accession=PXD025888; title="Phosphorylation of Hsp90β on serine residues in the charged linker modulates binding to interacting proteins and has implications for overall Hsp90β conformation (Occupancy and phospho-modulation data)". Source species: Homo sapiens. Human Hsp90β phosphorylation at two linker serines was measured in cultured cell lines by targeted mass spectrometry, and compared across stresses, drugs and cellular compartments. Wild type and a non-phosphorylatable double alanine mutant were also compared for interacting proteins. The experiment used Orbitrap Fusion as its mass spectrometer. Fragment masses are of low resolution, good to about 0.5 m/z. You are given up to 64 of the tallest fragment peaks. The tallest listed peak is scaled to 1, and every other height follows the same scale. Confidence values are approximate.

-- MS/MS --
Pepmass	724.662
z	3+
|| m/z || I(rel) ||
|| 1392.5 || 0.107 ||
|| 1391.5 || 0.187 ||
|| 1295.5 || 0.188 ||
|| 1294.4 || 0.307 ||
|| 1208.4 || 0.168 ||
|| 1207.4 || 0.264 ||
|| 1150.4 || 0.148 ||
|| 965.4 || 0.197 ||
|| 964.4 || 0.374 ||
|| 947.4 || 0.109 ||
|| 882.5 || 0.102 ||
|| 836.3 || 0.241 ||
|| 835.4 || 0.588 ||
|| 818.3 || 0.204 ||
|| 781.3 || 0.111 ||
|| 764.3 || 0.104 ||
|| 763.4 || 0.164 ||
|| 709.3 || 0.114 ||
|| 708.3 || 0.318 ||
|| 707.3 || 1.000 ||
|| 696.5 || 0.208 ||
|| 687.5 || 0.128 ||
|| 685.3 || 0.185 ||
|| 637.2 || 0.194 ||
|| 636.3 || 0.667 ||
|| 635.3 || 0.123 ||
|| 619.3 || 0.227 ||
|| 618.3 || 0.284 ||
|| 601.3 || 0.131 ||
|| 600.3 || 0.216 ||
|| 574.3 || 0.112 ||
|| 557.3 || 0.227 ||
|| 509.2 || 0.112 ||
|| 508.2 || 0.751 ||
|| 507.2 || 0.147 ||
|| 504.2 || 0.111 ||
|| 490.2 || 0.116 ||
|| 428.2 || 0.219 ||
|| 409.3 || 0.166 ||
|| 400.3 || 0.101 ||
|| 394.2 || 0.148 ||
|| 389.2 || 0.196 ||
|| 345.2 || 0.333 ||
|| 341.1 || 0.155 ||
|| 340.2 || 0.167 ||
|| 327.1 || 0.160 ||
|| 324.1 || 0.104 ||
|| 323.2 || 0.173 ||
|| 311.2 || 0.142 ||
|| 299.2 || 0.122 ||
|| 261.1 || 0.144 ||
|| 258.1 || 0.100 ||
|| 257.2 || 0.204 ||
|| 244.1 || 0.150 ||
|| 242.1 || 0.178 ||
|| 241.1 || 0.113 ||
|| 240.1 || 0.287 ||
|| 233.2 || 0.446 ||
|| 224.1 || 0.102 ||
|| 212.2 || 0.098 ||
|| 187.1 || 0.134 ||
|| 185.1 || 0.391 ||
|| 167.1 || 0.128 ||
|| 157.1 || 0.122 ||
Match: FIQQTYPSGGEEQAQYC(+57.02)R(+10.01) (confident)
Formula: C87[13C]6H136N22[15N]4O32S; Source protein: Programmed cell death 6-interacting protein (PDCD6IP, Q8WUM4); Protein positions: 24-41; Taxon: Homo sapiens; Measured neutral mass: 2170.964 Da
Labelled peaks: y(1)+ at 185.1; a(2)+ at 233.2; b(2)+ at 261.1; y(2)-H2O+ at 327.1; y(2)+ at 345.2; b(3)+ at 389.2; y(3)-H2O+ at 490.2; y(3)+ at 508.2; y(3)+ isotope at 509.2; b(5)-H2O+ at 600.3; b(5)+ at 618.3; y(4)+ at 636.3; y(4)+ isotope at 637.2; y(12)-H2O++ at 687.5; y(12)++ at 696.5; y(5)+ at 707.3; y(5)+ isotope at 708.3; b(6)-H2O+ at 763.4; b(6)+ at 781.3; y(6)-NH3+ at 818.3; y(6)+ at 835.4; y(6)+ isotope at 836.3; y(7)+ at 964.4; y(9)+ at 1150.4; y(10)+ at 1207.4; y(10)+ isotope at 1208.4; y(11)+ at 1294.4; y(11)+ isotope at 1295.5; y(12)+ at 1391.5; y(12)+ isotope at 1392.5